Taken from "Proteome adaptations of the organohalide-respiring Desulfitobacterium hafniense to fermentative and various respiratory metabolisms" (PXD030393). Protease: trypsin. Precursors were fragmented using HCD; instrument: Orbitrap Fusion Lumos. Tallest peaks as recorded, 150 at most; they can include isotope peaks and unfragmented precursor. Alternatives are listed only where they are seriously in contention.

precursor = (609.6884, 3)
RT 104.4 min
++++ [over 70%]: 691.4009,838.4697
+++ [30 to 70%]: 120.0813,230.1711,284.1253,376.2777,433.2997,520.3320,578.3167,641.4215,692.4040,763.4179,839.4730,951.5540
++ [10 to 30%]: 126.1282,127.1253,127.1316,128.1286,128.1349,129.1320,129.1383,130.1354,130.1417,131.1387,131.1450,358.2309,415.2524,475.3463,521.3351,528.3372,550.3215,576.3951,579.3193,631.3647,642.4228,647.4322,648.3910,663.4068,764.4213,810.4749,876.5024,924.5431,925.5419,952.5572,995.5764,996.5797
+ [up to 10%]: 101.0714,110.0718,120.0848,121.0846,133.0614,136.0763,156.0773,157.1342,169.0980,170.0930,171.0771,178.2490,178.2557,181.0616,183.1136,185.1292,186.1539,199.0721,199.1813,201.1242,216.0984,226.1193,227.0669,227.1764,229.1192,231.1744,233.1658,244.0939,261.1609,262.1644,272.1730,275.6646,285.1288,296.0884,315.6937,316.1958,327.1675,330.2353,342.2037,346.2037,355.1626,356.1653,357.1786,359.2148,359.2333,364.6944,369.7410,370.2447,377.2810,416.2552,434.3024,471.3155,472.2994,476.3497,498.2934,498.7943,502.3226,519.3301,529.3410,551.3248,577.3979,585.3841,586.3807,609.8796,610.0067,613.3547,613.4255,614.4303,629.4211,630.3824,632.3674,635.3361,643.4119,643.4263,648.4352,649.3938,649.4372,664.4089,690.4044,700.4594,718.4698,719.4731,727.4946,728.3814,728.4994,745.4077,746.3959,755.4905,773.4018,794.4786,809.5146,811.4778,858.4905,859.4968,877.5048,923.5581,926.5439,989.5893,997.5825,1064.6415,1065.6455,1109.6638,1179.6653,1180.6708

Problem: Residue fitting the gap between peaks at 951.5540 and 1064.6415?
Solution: Peak-to-peak difference 113.0875; matches leucine or isoleucine (L/I), residue mass 113.0841.

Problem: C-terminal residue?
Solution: K, lysine.

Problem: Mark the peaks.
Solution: 376.2777 y1, 433.2997 y2, 520.3320 y3, 648.3910 y4, 763.4179 y5, 876.5024 y6, 989.5893 y7, 358.2309 b1, 415.2524 b2, 578.3167 b3, 691.4009 b4, 838.4697 b5, 951.5540 b6, 1064.6415 b7, 1179.6653 b8, 502.3226 y3-H2O, 630.3824 y4-H2O, 631.3647 y4-NH3, 315.6937 y4-H2O^2+, 745.4077 y5-H2O, 746.3959 y5-NH3, 858.4905 y6-H2O, 330.2353 a1, 550.3215 a3, 663.4068 a4, 810.4749 a5, 923.5581 a6, 199.1813 LL-CO internal, 201.1242 LD-CO internal, 216.0984 QS internal, 227.1764 LL internal, 229.1192 LD internal, 233.1658 IF-CO internal, 244.0939 DQ internal, 261.1609 IF internal, 342.2037 LLD internal, 357.1786 LDQ internal, 101.0714 immonium Q, 120.0813 immonium F, 136.0763 immonium Y, 230.1711 tag ion, 126.1282 reporter ion, 127.1253 reporter ion, 127.1316 reporter ion, 128.1286 reporter ion, 128.1349 reporter ion, 129.1320 reporter ion, 129.1383 reporter ion, 130.1354 reporter ion, 130.1417 reporter ion, 131.1387 reporter ion, 131.1450 reporter ion, 121.0846 immonium F isotope, 231.1744 tag ion isotope, 262.1644 IF internal isotope, 316.1958 y4-H2O^2+ isotope, 359.2333 b1 isotope, 377.2810 y1 isotope, 416.2552 b2 isotope, 434.3024 y2 isotope, 521.3351 y3 isotope, 551.3248 a3 isotope, 579.3193 b3 isotope, 632.3674 y4-NH3 isotope, 649.3938 y4 isotope, 664.4089 a4 isotope, 692.4040 b4 isotope, 764.4213 y5 isotope, 811.4778 a5 isotope, 839.4730 b5 isotope, 859.4968 y6-H2O isotope, 877.5048 y6 isotope, 952.5572 b6 isotope, 1065.6455 b7 isotope, 1180.6708 b8 isotope

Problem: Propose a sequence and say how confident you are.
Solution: {"(tmt)-QGYIFLLDQSGK(tmt)": "99%"}

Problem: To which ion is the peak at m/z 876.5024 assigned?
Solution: m/z 876.5024 is due to y6, that is, the last 6 residues (LDQSGK), charge 1+.

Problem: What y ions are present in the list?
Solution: y1, y2, y3, y4, y5, y6 and y7.

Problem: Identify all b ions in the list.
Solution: b1, b2, b3, b4, b5, b6, b7 and b8.

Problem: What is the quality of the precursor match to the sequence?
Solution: The computed m/z is 609.6854; the error is therefore +4.9 ppm.